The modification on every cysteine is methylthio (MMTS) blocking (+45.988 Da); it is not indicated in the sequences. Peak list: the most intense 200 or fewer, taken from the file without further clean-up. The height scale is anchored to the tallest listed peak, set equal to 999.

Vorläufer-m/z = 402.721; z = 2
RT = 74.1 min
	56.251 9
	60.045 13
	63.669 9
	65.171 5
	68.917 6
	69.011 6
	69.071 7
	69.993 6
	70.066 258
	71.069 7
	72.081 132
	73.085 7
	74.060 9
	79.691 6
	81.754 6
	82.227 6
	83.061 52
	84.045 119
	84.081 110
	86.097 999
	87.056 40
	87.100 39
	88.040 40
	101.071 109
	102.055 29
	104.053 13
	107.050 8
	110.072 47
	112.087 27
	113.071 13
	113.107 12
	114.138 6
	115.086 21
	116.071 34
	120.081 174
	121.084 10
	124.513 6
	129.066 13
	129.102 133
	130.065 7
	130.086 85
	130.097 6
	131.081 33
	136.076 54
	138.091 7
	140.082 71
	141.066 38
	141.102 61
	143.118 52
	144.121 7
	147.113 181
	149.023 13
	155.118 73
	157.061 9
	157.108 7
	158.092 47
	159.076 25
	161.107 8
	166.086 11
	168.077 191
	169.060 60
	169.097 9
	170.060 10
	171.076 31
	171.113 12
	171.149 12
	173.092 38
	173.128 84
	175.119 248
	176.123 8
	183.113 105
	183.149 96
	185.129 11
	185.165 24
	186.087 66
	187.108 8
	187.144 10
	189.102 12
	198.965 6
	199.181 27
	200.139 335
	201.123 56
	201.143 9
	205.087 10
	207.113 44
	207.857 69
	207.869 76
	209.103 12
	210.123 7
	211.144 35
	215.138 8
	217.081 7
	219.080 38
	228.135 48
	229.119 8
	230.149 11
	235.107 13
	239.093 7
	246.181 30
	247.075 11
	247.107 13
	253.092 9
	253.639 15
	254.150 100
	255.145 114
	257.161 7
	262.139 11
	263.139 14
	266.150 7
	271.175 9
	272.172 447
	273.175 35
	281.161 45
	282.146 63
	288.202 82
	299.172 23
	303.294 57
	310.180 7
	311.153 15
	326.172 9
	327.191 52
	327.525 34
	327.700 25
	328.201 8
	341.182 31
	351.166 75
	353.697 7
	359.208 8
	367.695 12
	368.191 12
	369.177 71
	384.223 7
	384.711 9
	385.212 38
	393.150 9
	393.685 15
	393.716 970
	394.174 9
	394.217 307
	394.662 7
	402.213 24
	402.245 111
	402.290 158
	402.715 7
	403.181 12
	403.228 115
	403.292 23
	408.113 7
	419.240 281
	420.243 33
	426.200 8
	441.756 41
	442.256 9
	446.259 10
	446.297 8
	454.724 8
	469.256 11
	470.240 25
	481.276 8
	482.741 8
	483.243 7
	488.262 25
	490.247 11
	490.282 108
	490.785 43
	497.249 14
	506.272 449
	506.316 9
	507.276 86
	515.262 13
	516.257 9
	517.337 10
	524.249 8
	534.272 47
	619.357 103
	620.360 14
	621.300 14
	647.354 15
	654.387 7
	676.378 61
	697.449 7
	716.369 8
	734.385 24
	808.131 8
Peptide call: QGLSFPR (99%)
Modified residues: none | Molecular formula: C36H57N11O10 | Explained intensity: 59% | Backbone bonds with an ion: 6 of 6 | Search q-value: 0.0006 | Organism: Mus musculus | Stretches of unproven order: none
Peaks accounted for:
60.045 immonium S
70.066 immonium P
71.069 immonium P 13C
84.045 immonium Q-NH3
86.097 immonium L/I
87.100 immonium L/I 13C
101.071 a1
112.087 immonium R-NH3
120.081 immonium F
121.084 immonium F 13C
143.118 internal GL-CO
144.121 internal GL-CO 13C
157.108 y1-H2O
158.092 a2
168.077 b2-H2O
169.060 b2-NH3
171.113 internal GL
173.128 internal LS-CO
175.119 y1
176.123 y1 13C
183.113 internal LS-H2O
186.087 b2
201.123 internal LS
207.113 internal SF-CO
235.107 internal SF
253.639 y4++
255.145 y2-NH3
271.175 a3
272.172 y2
273.175 y2 13C
281.161 b3-H2O
282.146 b3-NH3
299.172 b3
310.180 y5++
368.191 b4-H2O
369.177 b4-NH3
393.716 prec-H2O++
394.217 prec-H2O++ 13C
419.240 y3
420.243 y3 13C
488.262 y4-H2O
506.272 y4
507.276 y4 13C
515.262 b5-H2O
619.357 y5
620.360 y5 13C
676.378 y6

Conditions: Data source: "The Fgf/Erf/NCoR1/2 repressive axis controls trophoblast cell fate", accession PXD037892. The sample under study is from Mus musculus. Digestion enzyme: trypsin. The peptide ions were fragmented by HCD.